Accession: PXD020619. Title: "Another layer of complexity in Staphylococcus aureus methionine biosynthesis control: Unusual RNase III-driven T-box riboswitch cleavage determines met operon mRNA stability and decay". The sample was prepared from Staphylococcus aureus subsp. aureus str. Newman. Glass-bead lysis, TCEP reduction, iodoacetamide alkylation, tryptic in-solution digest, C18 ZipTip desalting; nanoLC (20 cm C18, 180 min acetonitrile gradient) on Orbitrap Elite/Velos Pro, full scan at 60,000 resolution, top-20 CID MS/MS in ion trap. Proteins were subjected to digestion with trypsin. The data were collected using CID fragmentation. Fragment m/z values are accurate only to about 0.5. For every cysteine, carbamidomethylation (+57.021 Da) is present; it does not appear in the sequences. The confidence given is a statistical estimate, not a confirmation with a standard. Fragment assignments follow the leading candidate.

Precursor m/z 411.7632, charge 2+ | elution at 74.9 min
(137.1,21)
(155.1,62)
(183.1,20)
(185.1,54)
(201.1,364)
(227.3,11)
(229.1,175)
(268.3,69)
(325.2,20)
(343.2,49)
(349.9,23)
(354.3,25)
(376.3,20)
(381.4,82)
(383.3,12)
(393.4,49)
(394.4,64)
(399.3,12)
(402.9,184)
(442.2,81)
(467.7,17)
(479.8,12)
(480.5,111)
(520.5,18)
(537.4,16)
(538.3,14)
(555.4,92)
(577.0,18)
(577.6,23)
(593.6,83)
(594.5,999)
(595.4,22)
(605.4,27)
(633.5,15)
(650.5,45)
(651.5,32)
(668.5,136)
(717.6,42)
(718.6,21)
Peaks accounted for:
- 155.1: y1 +K[Label:13C(6)15N(2)]
- 268.3: y2 +I
- 381.4: y3 +I
- 480.5: y4 +V
- 594.5: y5 +N
- 354.3: y6++ +L
- 229.1: b2 +DL
- 343.2: b3 +N
- 442.2: b4 +V
- 555.4: b5 +I
- 668.5: b6 +I
- 137.1: y1-H2O
- 325.2: b3-H2O
- 650.5: b6-H2O
- 201.1: a2
- 402.9: precursor-H2O++
- 595.4: y5 M+1
Interpretation: DLNVIIK[Label:13C(6)15N(2)]
Confidence in the match: confident
Formula: C31[13C]6H67N7[15N]2O11; Calculated monoisotopic mass: 821.5102 Da; Mass error: +2.0 ppm; Backbone bonds with an ion: 6 of 6; Protein: Translation initiation factor IF-2 (infB, A6QGG8); Location: 506-512; Measured neutral mass: 821.512 Da